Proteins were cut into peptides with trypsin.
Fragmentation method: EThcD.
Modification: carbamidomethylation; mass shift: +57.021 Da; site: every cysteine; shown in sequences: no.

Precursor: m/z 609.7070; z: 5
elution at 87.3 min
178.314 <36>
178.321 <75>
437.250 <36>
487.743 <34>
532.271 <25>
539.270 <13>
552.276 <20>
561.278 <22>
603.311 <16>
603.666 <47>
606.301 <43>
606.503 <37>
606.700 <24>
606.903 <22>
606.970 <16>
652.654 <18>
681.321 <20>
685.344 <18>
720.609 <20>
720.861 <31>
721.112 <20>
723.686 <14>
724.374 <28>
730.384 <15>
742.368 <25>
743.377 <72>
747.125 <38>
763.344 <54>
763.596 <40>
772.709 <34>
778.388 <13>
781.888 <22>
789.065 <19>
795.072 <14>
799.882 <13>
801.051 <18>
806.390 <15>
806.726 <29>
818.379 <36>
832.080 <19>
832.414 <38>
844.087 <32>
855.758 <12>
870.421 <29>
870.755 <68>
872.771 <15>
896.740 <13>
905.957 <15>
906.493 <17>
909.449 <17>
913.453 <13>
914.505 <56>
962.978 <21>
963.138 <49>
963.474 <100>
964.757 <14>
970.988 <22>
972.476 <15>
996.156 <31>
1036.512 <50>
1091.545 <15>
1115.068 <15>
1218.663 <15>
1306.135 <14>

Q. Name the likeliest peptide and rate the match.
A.
* QYKDEHRFNVIDTPGHVDFTIEVER, 0.90

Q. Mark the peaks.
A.
437.250 → c3
487.743 → c7^2
532.271 → y4
552.276 → c4
561.278 → c8^2
606.301 → precursor-NH3^5
606.503 → precursor-NH3^5 isotope
606.700 → precursor-NH3^5 2nd isotope
606.903 → precursor-NH3^5 3rd isotope
681.321 → c5
685.344 → c17^3
723.686 → c18^3
724.374 → c11^2
730.384 → z6
742.368 → z13^2
743.377 → z19^3
772.709 → c19^3
781.888 → c12^2
789.065 → z20^3
799.882 → z14^2
806.390 → c20^3
806.726 → c20^3 isotope
818.379 → c6
832.080 → z21^3
832.414 → c13^2
844.087 → c21^3
870.421 → z22^3
870.755 → z22^3 isotope
905.957 → z16^2
909.449 → c15^2
962.978 → z17^2
963.138 → c24^3
963.474 → c24^3 isotope
970.988 → y17^2
1036.512 → z18^2
1091.545 → z9

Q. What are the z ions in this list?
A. z6, z9, z13, z14, z16, z17, z18, z19, z20, z21 and z22.

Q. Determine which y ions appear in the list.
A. y4 and y17.